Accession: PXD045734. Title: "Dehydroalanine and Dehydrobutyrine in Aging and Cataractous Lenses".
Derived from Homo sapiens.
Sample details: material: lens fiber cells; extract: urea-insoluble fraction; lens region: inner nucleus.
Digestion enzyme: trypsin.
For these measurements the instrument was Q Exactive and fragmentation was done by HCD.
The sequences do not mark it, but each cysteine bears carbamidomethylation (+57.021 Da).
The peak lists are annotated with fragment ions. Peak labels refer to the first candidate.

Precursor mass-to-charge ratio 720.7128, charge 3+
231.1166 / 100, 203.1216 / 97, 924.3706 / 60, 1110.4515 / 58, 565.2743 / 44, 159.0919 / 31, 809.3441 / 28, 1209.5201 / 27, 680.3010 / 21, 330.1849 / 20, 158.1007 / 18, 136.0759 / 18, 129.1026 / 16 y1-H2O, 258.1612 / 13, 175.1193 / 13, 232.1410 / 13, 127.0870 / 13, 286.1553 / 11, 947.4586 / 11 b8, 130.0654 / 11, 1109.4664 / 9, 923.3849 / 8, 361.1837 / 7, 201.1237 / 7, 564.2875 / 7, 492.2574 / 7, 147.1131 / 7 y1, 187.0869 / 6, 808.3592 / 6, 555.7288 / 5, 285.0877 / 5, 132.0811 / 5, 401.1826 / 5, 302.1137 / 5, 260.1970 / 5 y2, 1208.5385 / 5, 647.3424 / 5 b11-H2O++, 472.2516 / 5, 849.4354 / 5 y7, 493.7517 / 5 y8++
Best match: DRFSVNLDVKHFSPEELK - 90%
PTMs: none
Molecular formula: C97H150N26O30
Precursor error: +7.1 ppm
Explained intensity: 7%
Protein's organism: Homo sapiens
Residues the ladder does not order: D1-D8, V9-K10, F12-E16
Looks chimeric with: MVVWDEDGFQGR (2+), giving y1 at 175.12 | b2 at 231.12 | y2 at 232.14 | b3 at 330.18 | y5 at 564.29 | y7 at 808.36 | y8 at 923.38 | y9 at 1109.47 | y10 at 1208.54